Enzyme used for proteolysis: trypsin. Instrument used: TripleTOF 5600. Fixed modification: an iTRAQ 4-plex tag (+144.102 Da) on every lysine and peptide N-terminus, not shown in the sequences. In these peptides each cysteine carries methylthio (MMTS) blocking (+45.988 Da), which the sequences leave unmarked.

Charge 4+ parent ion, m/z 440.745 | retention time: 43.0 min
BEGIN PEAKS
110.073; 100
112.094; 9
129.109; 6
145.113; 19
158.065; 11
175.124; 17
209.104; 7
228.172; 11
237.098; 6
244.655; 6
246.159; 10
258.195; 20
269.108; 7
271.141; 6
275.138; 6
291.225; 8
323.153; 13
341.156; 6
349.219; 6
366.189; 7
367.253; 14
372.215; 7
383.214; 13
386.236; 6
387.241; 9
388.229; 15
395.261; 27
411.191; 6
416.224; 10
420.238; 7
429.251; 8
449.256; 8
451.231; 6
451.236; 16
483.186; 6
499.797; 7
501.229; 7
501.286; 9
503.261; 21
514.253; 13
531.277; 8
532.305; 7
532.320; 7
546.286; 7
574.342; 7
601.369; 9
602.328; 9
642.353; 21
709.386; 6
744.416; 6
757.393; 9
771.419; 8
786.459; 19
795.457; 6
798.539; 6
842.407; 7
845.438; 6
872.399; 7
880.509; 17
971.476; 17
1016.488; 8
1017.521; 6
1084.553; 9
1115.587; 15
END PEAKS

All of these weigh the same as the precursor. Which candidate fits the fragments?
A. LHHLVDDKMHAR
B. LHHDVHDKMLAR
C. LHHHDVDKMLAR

(A)

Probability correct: 99%
Labelled peaks: 110.07 = immonium H; 246.16 = y2+; 258.20 = b1+; 366.19 = y3-NH3+; 367.25 = a2+; 383.21 = y3+; 451.24 = y6++; 503.26 = internal DDK; 514.25 = y4+; 532.31 = b3+; 602.33 = internal VDDK; 786.46 = y5+; 1016.49 = y7+; 1115.59 = y8+